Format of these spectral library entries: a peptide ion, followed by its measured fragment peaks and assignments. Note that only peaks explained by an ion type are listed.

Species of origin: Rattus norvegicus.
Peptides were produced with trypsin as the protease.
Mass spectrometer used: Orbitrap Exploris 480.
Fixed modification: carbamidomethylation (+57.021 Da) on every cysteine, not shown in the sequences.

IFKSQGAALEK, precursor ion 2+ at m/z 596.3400
120.081	145	F immonium
129.102	999	y1-H2O
147.113	129	y1
233.165	159	a2
258.145	71	y2-H2O
261.160	31	b2
276.155	32	y2
389.238	30	y3
457.752	19	y9-NH3++
460.278	29	y4
466.264	157	y9++
476.288	18	b4
539.798	92	y10++
586.330	20	b5-H2O
588.335	80	y6
716.394	41	y7
931.520	168	y9
1078.590	39	y10
How sure: 99%

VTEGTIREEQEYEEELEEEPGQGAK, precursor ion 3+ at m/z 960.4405
129.102	118	y1-H2O
136.076	267	Y immonium
147.113	67	y1
173.128	112	a2
201.123	114	b2
215.139	72	int. TI
231.098	72	int. TE
243.134	87	int. EL
258.109	42	int. EQ
259.093	212	int. EE
275.171	129	y3
283.140	89	int. PGQ
293.113	106	int. EY
312.155	50	b3-H2O
370.124	67	int. EEE-H2O
372.177	69	int. EEL
388.135	63	int. EEE
411.199	53	int. PGQGA
422.155	76	int. EYE
460.253	46	y5
551.200	44	int. EYEE
557.304	999	y6
686.346	216	y7
757.419	49	b7
815.389	335	y8
886.459	48	b8
944.432	444	y9
1015.507	107	b9
1057.515	223	y10
1143.562	180	b10
1186.560	120	y11
1244.612	68	a11
1272.607	485	b11
1315.597	99	y12
1407.673	65	a12
1435.670	206	b12
1444.640	49	y13
1536.721	50	a13
1564.710	77	b13
1693.752	53	b14
1822.794	112	b15
2679.176	41	y23
How sure: 99%

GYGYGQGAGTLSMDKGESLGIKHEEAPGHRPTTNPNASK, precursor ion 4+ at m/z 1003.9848
129.102	353	y1-H2O
136.076	824	Y immonium
147.113	166	y1
193.097	999	a2
221.092	460	b2
234.145	304	y2
278.113	716	b3
305.182	139	y3
413.182	369	a4
441.177	127	b4
516.277	210	y5
608.246	120	b6-H2O
609.229	138	b6-NH3
626.259	113	b6
736.306	127	b8-H2O
929.471	132	y9
999.488	152	parent-H2O++++
1062.531	118	y20-NH3++
1376.703	313	y13
1447.741	267	y14
1576.783	170	y15
1705.825	171	y16
1749.861	148	y34-NH3++
1786.883	223	y35++
1842.884	793	y17
1868.414	135	y36++
1888.412	118	y37-NH3++
1896.925	216	y37++
1970.979	270	y18
2141.083	257	y20
2341.198	189	y22
2527.264	297	y24
2655.360	116	y25
2901.444	121	y27
2988.464	311	y28
3101.539	222	y29
3202.595	133	y30
3259.618	601	y31
3330.653	230	y32
3370.656	266	y33-NH3
3387.671	810	y33
3498.690	210	y34-NH3
3515.750	103	y34
3555.737	204	y35-NH3
3572.743	475	y35
3792.841	117	y37
How sure: 99%

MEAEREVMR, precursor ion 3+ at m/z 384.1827
173.092	88	int. EA-CO
175.119	349	y1
201.087	47	int. EA
233.096	165	a2
261.090	31	b2
306.160	60	y2
337.176	34	y5-NH3++
357.188	18	int. AER
405.227	77	y3
486.231	27	int. EAER
534.270	140	y4
690.371	172	y5
802.388	63	y6-NH3
817.389	22	a7
819.413	47	y6
845.382	63	b7
890.451	734	y7
1019.494	999	y8
How sure: 99%

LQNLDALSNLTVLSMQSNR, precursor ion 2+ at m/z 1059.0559
173.129	322	int. LS-CO
175.119	209	y1
200.139	116	int. NL-CO
201.124	253	int. LS
228.135	315	int. NL
242.150	558	b2
243.109	188	int. QN
343.161	150	int. NLD
356.193	542	b3
359.171	185	y3-NH3
376.193	123	y3
414.200	125	int. NLDA
471.220	109	int. QNLD
504.252	226	y4
584.307	112	b5
635.292	174	y5
655.343	114	b6
722.324	581	y6
835.409	679	y7
934.476	403	y8
1035.520	539	y9
1148.609	195	y10
1262.653	374	y11
1349.683	999	y12
1462.781	361	y13
1533.794	383	y14
1648.824	371	y15
1761.918	98	y16
How sure: 99%

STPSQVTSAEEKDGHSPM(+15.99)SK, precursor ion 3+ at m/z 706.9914
129.102	519	y1-H2O
147.113	191	y1
157.097	274	int. PS-CO
161.092	617	a2
185.092	323	int. PS
189.087	493	b2
201.124	92	int. VT
216.098	183	int. SQ
234.145	99	y2
245.096	145	int. PM(+15.99)
313.151	513	int. PSQ
412.219	255	int. PSQV
414.235	140	y4-CH4SO
478.232	412	y4
565.265	237	y5
644.298	957	y18+++
702.324	80	y6
759.345	202	y7
810.373	400	y8-CH4SO
1002.467	113	y9
1131.508	99	y10
1260.548	121	y11
1331.589	174	y12
1354.627	162	y13-CH4SO
1418.621	386	y13
1455.668	316	y14-CH4SO
1519.671	999	y14
1554.739	211	y15-CH4SO
1618.737	519	y15
1682.803	125	y16-CH4SO
1746.795	271	y16
1769.828	253	y17-CH4SO
1833.830	608	y17
1866.882	276	y18-CH4SO
1930.880	516	y18
How sure: 99%